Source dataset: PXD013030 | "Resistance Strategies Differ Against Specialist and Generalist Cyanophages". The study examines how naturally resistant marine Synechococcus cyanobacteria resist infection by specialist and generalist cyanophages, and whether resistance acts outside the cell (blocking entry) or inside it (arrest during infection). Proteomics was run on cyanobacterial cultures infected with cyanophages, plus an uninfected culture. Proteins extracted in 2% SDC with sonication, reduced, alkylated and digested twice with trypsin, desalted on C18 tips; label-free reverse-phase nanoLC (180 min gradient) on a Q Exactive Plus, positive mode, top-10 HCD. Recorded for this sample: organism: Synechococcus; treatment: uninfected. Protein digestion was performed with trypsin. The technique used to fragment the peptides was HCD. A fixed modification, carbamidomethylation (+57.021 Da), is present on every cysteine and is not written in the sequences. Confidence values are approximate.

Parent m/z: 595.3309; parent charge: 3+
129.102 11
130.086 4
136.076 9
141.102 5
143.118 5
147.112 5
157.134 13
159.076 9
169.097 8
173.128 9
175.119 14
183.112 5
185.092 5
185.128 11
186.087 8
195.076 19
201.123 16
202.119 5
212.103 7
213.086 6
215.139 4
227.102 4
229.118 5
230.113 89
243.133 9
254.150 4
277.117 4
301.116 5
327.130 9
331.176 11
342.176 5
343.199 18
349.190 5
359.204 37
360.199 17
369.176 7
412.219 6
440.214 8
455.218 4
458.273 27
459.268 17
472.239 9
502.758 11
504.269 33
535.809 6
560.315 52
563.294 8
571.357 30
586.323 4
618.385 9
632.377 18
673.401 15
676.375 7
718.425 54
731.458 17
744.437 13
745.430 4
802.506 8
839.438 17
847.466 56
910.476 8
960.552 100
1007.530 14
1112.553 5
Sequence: LASIENINGQAITVANR (90%)
Molecular formula: C75H130N24O26
Theoretical neutral mass: 1782.9588 Da
Precursor mass error: +6.8 ppm
Matched intensity: 16%
Bond coverage: 7 of 16
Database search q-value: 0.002
Neutral mass: 1782.971 Da
Stretches of unproven order: L1-A2, S3-Q10, A15-N16
Annotation:
129.102 11 ?
130.086 4 ?
136.076 9 ?
141.102 5 ?
143.118 5 ?
147.112 5 ?
157.134 13 a2
159.076 9 ?
169.097 8 ?
173.128 9 ?
175.119 14 y1
183.112 5 ?
185.092 5 ?
185.128 11 b2
186.087 8 ?
195.076 19 ?
201.123 16 ?
202.119 5 ?
212.103 7 ?
213.086 6 ?
215.139 4 ?
227.102 4 ?
229.118 5 ?
230.113 89 ?
243.133 9 ?
254.150 4 b3-H2O
277.117 4 ?
301.116 5 ?
327.130 9 ?
331.176 11 ?
342.176 5 ?
343.199 18 ?
349.190 5 ?
359.204 37 ?
360.199 17 y3
369.176 7 ?
412.219 6 ?
440.214 8 ?
455.218 4 ?
458.273 27 ?
459.268 17 y4
472.239 9 ?
502.758 11 ?
504.269 33 ?
535.809 6 ?
560.315 52 y5
563.294 8 ?
571.357 30 ?
586.323 4 ?
618.385 9 ?
632.377 18 ?
673.401 15 y6
676.375 7 ?
718.425 54 ?
731.458 17 ?
744.437 13 y7
745.430 4 ?
802.506 8 ?
839.438 17 ?
847.466 56 ?
910.476 8 ?
960.552 100 ?
1007.530 14 ?
1112.553 5 ?
Probable co-eluting peptide: TQLEFIVPSR [z=2] - 230.11: b2 | 343.20: b3 | 359.20: y3 | 458.27: y4 | 472.24: b4 | 571.36: y5 | 718.43: y6 | 847.47: y7 | 960.55: y8